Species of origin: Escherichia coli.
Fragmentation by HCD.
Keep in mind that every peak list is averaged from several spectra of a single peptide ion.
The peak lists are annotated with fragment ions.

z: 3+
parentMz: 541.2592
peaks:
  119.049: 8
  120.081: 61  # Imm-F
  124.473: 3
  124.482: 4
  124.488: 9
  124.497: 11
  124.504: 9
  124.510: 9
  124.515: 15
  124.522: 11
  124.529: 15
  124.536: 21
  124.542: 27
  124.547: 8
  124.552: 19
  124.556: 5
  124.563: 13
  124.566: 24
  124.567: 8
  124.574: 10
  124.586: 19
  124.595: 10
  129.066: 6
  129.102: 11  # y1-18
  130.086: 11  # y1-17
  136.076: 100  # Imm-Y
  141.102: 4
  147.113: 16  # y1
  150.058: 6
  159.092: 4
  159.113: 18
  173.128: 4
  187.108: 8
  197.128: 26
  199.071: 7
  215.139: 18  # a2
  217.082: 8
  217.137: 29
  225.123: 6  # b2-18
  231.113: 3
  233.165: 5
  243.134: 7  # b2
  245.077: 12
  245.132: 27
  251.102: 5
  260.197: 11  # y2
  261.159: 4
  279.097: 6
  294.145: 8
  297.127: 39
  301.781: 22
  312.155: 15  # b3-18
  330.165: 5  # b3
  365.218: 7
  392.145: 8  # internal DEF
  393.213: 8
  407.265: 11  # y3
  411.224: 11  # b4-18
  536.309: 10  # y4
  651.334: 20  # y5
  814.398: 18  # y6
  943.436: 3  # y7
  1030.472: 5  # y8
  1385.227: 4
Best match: EISVYSEYDEFLK (99%)
Modifications: none | Monoisotopic mass: 1620.7559 Da | Share of listed intensity explained: 40% | Order taken from the database: E1-I2, V4-Y5